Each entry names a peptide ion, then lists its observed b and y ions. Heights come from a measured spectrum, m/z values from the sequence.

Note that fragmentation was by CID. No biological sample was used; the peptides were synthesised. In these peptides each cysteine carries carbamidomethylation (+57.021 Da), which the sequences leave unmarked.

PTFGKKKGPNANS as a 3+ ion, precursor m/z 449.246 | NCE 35
199.108 149 b2
220.093 30 y2
330.197 60 b6^2
394.245 119 b7^2
403.198 254 b4
405.173 45 y4
422.756 194 b8^2
500.780 75 y10^2
528.303 134 b10^2
531.293 60 b5
559.247 60 y6
563.822 313 b11^2
574.315 611 y11^2
620.844 999 b12^2
624.838 373 y12^2
687.342 30 y7

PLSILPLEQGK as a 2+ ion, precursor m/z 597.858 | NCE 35
211.144 130 b2
298.176 90 b3
332.193 30 y3
392.732 200 y7^2
411.260 140 b4
461.235 30 y4
524.344 420 b5
574.320 20 y5
671.372 999 y6
734.481 20 b7
784.456 400 y7
863.524 30 b8
897.540 120 y8
984.572 709 y9
991.582 20 b9
1097.656 30 y10

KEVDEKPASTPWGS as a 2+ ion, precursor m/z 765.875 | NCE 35
258.145 50 b2
349.151 60 y3
357.213 120 b3
446.203 729 y4
472.240 629 b4
547.251 180 y5
591.804 40 b11^2
601.283 270 b5
634.283 60 y6
637.307 20 y12^2
684.843 250 b12^2
701.828 50 y13^2
705.320 30 y7
713.354 410 b13^2
729.378 989 b6
802.373 999 y8
826.430 50 b7
897.468 220 b8
930.468 290 y9
984.500 230 b9
1059.510 859 y10
1085.547 999 b10
1174.537 230 y11
1182.600 30 b11
1273.606 240 y12
1402.649 230 y13

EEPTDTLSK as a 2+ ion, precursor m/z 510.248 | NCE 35
234.145 40 y2
259.092 40 b2
347.229 30 y3
381.206 999 y7^2
448.277 80 y4
563.304 80 y5
664.351 20 y6
761.404 200 y7

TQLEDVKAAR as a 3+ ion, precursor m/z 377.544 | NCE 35
175.119 10 y1
223.148 20 y4^2
230.114 120 b2
272.682 559 y5^2
317.193 60 y3
330.195 30 y6^2
343.198 20 b3
394.717 60 y7^2
445.288 20 y4
451.259 999 y8^2
515.288 60 y9^2
587.267 100 b5

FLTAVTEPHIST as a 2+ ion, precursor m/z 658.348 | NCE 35
261.160 115 b2
320.182 33 y3
362.207 115 b3
433.245 82 b4
442.230 49 y8^2
457.241 65 y4
477.748 33 y9^2
498.761 49 b9^2
528.272 262 y10^2
532.313 410 b5
554.293 622 y5
555.303 246 b10^2
584.814 262 y11^2
598.819 999 b11^2
633.361 180 b6
683.336 229 y6
762.403 229 b7
784.384 950 y7
883.452 328 y8
954.489 197 y9
996.515 33 b9
1055.537 360 y10
1109.599 65 b10
1196.631 16 b11

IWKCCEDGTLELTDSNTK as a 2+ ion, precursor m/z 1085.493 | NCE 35
362.203 30 y3
428.266 50 b3
449.235 300 y4
564.262 90 y5
575.736 20 b9^2
588.296 130 b4
589.799 20 y11^2
647.312 40 y12^2
665.310 260 y6
711.833 60 y13^2
748.327 70 b5
778.394 280 y7
791.849 10 y14^2
861.379 20 b14^2
871.864 110 y15^2
877.370 130 b6
904.895 60 b15^2
907.437 340 y8
935.911 769 y16^2
961.917 10 b16^2
992.396 719 b7
1012.440 70 b17^2
1020.521 280 y9
1028.951 110 y17^2
1049.418 140 b8
1121.568 100 y10
1150.466 80 b9
1178.590 999 y11
1263.550 200 b10
1293.617 180 y12
1392.592 210 b11
1422.659 230 y13
1505.676 200 b12
1582.690 250 y14
1606.724 70 b13
1721.751 280 b14
1742.721 340 y15
1808.783 30 b15
1870.816 30 y16
1922.826 40 b16

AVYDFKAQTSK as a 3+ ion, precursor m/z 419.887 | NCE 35
171.113 60 b2
405.229 80 y7^2
449.203 20 b4
463.251 40 y4
544.275 999 y9^2
593.809 20 y10^2

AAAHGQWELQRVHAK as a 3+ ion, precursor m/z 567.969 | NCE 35
218.150 30 y2
305.693 10 y5^2
351.178 60 b4
355.209 20 y3
408.199 20 b5
426.264 120 y7^2
454.277 30 y4
482.735 10 b9^2
490.785 140 y8^2
536.258 30 b6
546.765 10 b10^2
583.825 60 y9^2
610.378 20 y5
624.815 70 b11^2
647.854 70 y10^2
674.349 130 b12^2
676.365 999 y11^2
722.337 30 b7
738.437 30 y6
742.879 370 b13^2
744.895 440 y12^2
778.397 400 b14^2
780.413 360 y13^2
815.932 30 y14^2
851.521 90 y7

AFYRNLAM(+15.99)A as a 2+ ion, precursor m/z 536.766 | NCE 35
219.113 60 b2
237.090 140 y2
308.127 80 y3
418.724 50 b7^2
421.212 20 y4
427.713 20 y7^2
492.242 999 b8^2
501.247 40 y8^2
652.320 20 b5
691.356 30 y6
765.404 180 b6
836.441 390 b7
854.419 100 y7

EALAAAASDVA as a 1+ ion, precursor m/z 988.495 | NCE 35
527.282 40 b6
533.257 20 y6
598.320 90 b7
604.294 10 y7
685.352 50 b8
800.378 250 b9
899.447 999 b10

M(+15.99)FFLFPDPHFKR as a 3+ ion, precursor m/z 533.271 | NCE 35
175.119 20 y1
294.174 40 y4^2
295.111 100 b2
342.701 999 y5^2
442.180 130 b3
448.741 160 y7^2
450.282 70 y3
522.275 180 y8^2
555.264 50 b4
578.817 200 y9^2
587.341 20 y4
652.351 559 y10^2
684.394 50 y5
702.332 110 b5
725.885 70 y11^2
896.474 30 y7
914.412 150 b7

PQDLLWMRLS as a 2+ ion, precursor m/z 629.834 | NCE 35
219.134 20 y2
226.119 210 b2
341.146 430 b3
375.235 290 y3
403.223 20 y6^2
454.230 280 b4
506.276 529 y4
517.279 100 y8^2
520.771 529 b8^2
567.314 300 b5
577.313 569 b9^2
581.308 60 y9^2
692.355 999 y5
753.393 160 b6
805.439 509 y6
884.433 70 b7
918.523 240 y7
1033.550 549 y8
1040.535 70 b8
1153.619 30 b9
1161.609 50 y9